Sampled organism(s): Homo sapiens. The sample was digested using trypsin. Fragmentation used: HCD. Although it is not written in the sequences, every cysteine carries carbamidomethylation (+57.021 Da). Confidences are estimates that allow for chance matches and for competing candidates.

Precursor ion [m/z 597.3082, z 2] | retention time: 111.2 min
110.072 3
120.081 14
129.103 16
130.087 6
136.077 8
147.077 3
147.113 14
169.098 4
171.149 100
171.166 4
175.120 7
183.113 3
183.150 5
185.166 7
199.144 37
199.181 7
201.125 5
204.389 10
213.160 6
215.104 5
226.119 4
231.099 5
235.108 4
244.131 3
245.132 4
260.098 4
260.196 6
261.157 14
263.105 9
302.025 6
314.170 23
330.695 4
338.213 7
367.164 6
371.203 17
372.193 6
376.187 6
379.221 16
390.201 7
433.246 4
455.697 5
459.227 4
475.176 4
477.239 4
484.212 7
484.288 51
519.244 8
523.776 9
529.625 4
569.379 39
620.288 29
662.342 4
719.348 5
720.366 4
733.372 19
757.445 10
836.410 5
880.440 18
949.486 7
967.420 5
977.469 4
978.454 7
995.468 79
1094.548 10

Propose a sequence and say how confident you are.
VVDFLTEENK
Reliability: 99%

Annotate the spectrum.
147.113: y1
261.157: y2
390.201: y3
519.244: y4
620.288: y5
733.372: y6
880.440: y7
995.468: y8
1094.548: y9
199.144: b2
314.170: b3
129.103: y1-H2O
130.087: y1-NH3
244.131: y2-NH3
372.193: y3-H2O
977.469: y8-H2O
978.454: y8-NH3
171.149: a2
215.104: internal VD
231.099: internal TE
235.108: internal DF-CO
263.105: internal DF
376.187: internal DFL
120.081: imm F

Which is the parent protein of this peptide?
Titin (TTN, Q8WZ42), residues 20846 to 20855.

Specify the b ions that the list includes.
b2 and b3.